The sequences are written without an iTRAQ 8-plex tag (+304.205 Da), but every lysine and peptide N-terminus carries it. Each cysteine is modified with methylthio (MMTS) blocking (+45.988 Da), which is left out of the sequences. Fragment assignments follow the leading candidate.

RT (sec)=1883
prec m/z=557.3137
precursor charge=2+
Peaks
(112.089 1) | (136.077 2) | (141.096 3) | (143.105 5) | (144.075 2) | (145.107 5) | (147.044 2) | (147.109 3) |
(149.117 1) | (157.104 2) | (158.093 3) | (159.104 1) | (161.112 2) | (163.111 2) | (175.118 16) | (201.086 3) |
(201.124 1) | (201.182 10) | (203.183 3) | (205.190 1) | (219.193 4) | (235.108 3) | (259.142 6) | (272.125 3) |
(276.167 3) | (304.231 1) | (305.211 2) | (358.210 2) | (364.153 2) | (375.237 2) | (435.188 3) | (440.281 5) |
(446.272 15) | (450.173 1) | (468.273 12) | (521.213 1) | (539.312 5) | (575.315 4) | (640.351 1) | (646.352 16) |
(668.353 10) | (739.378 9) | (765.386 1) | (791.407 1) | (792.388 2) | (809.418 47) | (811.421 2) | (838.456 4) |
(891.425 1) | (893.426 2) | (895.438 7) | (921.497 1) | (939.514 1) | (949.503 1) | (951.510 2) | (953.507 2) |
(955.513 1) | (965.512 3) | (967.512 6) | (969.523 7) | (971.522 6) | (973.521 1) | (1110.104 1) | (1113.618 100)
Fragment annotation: y1 +R (175.118), y2 +T (276.167), y3 +V (375.237), y4 +A (446.272), y5 +E (575.315), y6 +A (646.352), b1 +Y (468.273), b2 +A (539.312), b3 +E (668.353), b4 +A (739.378), b5 +V (838.456), b6 +T (939.514), y1-NH3 (158.093), y2-NH3 (259.142), y3-NH3 (358.210), b6-H2O (921.497), a1 (440.281), a3 (640.351), prec (1113.618), internal AEA (272.125), immonium Y (136.077), whole tag (305.211)
Best match: YAEAVTR
Probability correct: 99%
Elemental formula: C42[13C]7H80N13[15N]O15
Theoretical neutral mass: 1112.6133 Da
Mass error: -0.4 ppm
Matched intensity: 59%
Bonds covered: 6 of 6
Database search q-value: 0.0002
Residues the ladder does not order: none

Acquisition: This sample is of Homo sapiens origin. Sample details: strain: Calu-3; material: cells. The digestion used trypsin. The instrument used was TripleTOF 5600.